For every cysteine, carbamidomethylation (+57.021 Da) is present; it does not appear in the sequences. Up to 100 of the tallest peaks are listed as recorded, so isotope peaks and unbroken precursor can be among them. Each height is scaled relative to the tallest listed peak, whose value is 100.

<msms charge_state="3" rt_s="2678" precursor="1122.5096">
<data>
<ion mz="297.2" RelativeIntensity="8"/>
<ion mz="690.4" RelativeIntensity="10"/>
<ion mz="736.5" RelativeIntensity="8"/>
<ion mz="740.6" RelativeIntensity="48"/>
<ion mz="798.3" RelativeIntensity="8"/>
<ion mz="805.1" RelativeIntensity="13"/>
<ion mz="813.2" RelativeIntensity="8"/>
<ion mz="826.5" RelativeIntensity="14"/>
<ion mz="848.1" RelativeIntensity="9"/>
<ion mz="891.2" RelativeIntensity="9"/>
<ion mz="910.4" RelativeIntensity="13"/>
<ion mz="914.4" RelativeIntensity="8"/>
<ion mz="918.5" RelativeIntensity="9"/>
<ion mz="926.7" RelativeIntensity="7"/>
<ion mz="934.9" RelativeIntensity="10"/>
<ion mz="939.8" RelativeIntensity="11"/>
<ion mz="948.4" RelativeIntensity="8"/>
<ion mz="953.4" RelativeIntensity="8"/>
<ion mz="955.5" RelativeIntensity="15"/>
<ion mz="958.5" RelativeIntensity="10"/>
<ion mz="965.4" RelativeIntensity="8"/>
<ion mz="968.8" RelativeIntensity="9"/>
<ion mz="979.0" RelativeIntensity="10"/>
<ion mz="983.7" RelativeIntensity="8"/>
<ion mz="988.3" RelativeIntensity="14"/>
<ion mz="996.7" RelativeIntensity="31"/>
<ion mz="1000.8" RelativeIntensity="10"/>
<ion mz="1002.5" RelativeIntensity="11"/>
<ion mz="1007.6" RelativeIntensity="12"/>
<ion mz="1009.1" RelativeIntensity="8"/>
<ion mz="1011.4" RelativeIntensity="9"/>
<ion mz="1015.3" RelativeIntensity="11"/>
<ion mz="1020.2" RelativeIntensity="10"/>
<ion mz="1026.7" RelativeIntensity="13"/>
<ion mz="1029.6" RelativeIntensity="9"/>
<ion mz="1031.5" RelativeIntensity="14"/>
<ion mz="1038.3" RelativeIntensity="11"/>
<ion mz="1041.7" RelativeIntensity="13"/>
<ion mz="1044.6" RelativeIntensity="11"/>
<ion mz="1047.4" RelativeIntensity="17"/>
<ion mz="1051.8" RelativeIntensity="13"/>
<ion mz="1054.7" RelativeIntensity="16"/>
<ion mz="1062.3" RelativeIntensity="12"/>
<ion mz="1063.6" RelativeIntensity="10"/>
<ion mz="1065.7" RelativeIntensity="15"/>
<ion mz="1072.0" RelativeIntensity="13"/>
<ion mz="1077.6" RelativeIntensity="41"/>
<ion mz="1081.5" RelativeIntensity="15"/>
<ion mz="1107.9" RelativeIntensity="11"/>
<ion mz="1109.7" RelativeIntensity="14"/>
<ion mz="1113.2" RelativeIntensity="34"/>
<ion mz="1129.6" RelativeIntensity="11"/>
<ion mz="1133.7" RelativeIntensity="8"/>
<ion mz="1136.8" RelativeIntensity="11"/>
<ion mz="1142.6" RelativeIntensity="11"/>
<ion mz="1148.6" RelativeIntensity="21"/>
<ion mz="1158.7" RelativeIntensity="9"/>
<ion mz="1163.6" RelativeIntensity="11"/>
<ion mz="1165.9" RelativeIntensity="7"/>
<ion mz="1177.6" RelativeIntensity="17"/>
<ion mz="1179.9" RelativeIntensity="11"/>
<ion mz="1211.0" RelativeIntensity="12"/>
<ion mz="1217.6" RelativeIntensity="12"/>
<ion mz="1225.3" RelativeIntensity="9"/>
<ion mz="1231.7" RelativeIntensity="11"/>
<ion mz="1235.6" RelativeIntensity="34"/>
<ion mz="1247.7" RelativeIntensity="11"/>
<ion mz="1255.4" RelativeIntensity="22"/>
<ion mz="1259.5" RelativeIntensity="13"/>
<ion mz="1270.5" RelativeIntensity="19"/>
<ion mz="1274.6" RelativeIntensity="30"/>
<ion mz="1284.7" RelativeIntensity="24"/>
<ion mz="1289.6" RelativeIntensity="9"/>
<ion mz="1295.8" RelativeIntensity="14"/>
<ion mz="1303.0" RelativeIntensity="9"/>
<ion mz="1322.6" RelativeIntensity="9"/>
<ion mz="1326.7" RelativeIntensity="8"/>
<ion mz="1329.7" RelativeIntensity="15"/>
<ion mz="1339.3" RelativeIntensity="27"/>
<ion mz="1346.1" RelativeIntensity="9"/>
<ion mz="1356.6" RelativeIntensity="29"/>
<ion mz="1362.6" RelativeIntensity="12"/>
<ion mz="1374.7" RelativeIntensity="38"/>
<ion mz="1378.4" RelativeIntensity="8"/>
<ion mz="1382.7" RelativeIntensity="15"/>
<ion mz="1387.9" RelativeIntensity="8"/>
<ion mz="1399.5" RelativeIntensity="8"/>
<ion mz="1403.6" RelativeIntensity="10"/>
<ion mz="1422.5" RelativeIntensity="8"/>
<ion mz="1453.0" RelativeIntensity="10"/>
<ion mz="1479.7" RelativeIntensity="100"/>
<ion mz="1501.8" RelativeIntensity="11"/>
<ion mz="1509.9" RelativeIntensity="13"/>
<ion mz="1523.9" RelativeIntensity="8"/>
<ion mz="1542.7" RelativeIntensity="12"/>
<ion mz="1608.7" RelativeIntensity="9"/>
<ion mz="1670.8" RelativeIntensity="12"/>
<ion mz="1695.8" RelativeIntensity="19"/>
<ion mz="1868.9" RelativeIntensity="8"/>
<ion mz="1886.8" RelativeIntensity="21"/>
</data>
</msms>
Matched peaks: {"690.4": "y5", "1077.6": "y9", "1148.6": "y10 +A", "1235.6": "y11 +S", "1382.7": "y12 +F", "1479.7": "y13 +P", "740.6": "y13²⁺", "1608.7": "y14 +E", "1695.8": "y15 +S", "996.7": "y18²⁺ +PAQ", "1270.5": "y23²⁺", "1339.3": "y24²⁺ +H", "826.5": "b8", "1142.6": "b11 +QST", "1374.7": "b13 +MT", "1542.7": "b15 +PA", "1670.8": "b16 +Q", "1886.8": "b18 +SE", "1109.7": "b21²⁺ +PFS", "1002.5": "y8-H2O", "1356.6": "b13-H2O", "1868.9": "b18-H2O", "934.9": "b18-H2O²⁺", "1329.7": "b26-H2O²⁺", "805.1": "y14²⁺ or y22³⁺", "983.7": "b19-H2O²⁺ or y27³⁺"}
Best candidate: TNSDSALHQSTMTPAQSEPFSAGSQDMQQKR (near certain, 99%)
Intensity explained: 41%
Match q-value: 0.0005
From protein: CREB-regulated transcription coactivator 1 isoform X1 (CRTC1, A0ABM5ELL4)
Protein positions: 150-180

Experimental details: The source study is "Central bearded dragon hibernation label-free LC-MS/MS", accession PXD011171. organism=Pogona vitticeps. Enzyme used for proteolysis: trypsin. Which instrument? Orbitrap Fusion Lumos. MS2 resolution: low (0.5 m/z tolerance).